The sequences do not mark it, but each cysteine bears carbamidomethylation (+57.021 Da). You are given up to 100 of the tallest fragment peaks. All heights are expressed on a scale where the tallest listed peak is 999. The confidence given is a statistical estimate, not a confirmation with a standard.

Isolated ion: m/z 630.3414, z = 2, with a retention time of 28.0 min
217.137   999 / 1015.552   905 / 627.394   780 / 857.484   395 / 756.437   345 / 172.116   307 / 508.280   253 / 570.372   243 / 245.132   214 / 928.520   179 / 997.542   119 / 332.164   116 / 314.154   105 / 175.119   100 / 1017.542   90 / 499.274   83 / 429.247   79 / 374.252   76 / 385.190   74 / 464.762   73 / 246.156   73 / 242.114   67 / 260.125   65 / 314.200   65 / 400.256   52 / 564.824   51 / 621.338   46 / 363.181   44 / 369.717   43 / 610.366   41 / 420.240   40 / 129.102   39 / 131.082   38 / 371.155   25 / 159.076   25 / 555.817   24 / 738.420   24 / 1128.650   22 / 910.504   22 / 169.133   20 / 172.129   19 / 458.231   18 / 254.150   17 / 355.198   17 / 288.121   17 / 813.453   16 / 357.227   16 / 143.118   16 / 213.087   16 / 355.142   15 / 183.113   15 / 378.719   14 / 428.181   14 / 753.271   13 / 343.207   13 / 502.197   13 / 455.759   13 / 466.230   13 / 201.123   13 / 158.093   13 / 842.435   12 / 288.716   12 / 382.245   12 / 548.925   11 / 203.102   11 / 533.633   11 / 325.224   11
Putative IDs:
- MISATEGPVKAR (99%)
Mods: none
Error: -1.7 ppm
Source protein: MTOR-associated protein MEAK7 (MEAK7, Q6P9B6)
Protein positions: 113-124
Protein's organism: Homo sapiens
Order taken from the database: P8-V9
Explained peaks: 131.082 (internal SA-CO), 158.093 (y1-NH3), 159.076 (internal SA), 175.119 (y1), 183.113 (internal IS-H2O), 201.123 (internal IS), 217.137 (a2), 242.114 (internal SAT-H2O), 245.132 (b2), 246.156 (y2), 254.150 (internal GPV), 260.125 (internal SAT), 288.121 (internal TEG), 314.154 (b3-H2O), 314.200 (y6++), 325.224 (internal PVK), 332.164 (b3), 357.227 (y3-NH3), 369.717 (y7-H2O++), 374.252 (y3), 378.719 (y7++), 382.245 (internal GPVK), 385.190 (b4-H2O), 420.240 (y8-H2O++), 429.247 (y8++), 455.759 (y9-H2O++), 464.762 (y9++), 499.274 (y10-H2O++), 508.280 (y10++), 555.817 (y11-H2O++), 564.824 (y11++), 570.372 (y5), 610.366 (y6-NH3), 621.338 (p-H2O++), 627.394 (y6), 738.420 (y7-H2O), 756.437 (y7), 857.484 (y8), 910.504 (y9-H2O), 928.520 (y9), 997.542 (y10-H2O), 1015.552 (y10)

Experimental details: Sample species: Homo sapiens. Peptides were generated by digestion with trypsin. Dissociation method: HCD.